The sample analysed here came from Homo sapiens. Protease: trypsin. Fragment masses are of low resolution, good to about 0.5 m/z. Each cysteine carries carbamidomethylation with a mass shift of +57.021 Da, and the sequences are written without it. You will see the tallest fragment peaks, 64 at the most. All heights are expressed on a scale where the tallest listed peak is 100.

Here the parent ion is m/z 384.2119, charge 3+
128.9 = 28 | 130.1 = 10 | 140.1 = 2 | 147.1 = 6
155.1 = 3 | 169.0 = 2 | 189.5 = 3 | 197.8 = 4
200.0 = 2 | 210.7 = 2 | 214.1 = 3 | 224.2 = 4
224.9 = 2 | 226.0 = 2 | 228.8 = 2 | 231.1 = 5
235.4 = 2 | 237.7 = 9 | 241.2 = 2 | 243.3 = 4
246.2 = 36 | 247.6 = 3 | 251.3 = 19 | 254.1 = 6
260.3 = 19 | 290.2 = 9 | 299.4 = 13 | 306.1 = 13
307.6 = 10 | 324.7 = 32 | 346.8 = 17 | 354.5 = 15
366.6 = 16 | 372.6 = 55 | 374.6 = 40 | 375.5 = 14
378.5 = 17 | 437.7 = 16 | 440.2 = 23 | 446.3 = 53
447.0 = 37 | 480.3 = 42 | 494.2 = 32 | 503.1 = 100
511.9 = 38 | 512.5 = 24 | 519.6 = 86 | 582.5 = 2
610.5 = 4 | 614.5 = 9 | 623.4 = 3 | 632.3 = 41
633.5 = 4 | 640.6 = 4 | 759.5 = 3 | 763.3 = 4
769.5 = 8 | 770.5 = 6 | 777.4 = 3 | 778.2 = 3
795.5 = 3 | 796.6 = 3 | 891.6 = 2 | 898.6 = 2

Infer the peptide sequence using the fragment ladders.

For the precursor at m/z 384.2119 in charge state 3+, the neutral mass is 1149.614 Da.

y ladder (C-terminus first), start = water + proton (19.018):
y1 147.1: +128.1 = K/Q
y ion 632.3: +485.2 = a gap (residues unknown)
y ion 769.5: +137.2 = H
End of the y ladder to MH+: 381.1 = a gap (residues unknown)

b ladder (N-terminus first), start = proton (1.007):
b ion 140.1: +139.1 = a gap (residues unknown)
b ion 254.1: +114.0 = N
b ion 519.6: +265.5 = a mass that would fit H + K/Q
b ion 777.4: +257.8 = possibly E + E
b ion 891.6: +114.2 = N
Interval from the last b ion to the full peptide (MH+ less H2O): 241.0 = a mass that would fit K/Q + L/I

From b 254.1, y 769.5 and the neutral mass: 128.0 = K/Q
From b 891.6, y 147.1 and the neutral mass: 112.9 = L/I

What the steps support is [139.1 Da]N(K/Q)H[257.8 Da]NL(K/Q); they leave the rest open. L = Leu or Ile.

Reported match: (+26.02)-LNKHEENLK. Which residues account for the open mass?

Gap 139.1 -> (+26.02)-L (139.100)
Gap 257.8 -> EE (258.085)
Calculated mass 1149.614 Da; observed 1149.614 Da.

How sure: 90%
Labelled peaks: y1 +K at 147.1; y5 at 632.3; y6 +H at 769.5; b1 +(+26.02)-L at 140.1; b2 +N at 254.1; b4 +KH at 519.6; b5^2 +E at 324.7; b6 +E at 777.4; b7 +N at 891.6; b7^2 at 446.3; b8^2 +L at 503.1; y5-H2O at 614.5; b6-H2O at 759.5; b4-H2O^2 or y6-H2O^3 at 251.3; y2 or b4^2 at 260.3; precursor-H2O^3 at 378.5